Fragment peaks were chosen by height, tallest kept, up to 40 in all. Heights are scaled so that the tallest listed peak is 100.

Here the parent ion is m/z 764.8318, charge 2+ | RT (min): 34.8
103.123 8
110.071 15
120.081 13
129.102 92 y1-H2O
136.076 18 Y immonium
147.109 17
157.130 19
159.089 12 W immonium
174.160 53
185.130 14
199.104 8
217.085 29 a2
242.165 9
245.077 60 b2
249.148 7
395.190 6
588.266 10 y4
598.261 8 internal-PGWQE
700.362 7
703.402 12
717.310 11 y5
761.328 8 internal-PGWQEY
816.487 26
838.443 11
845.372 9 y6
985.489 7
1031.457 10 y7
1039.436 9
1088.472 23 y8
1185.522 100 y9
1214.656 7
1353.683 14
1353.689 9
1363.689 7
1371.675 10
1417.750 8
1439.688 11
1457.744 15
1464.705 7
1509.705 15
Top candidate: DEVPGWQEYYDK
Est. probability: 99%
Other contenders: none close
Precursor error: -1.8 ppm | Share of listed intensity explained: 53% | Backbone bonds with an ion: 7 of 11 | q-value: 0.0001

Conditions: Protein cleavage by trypsin.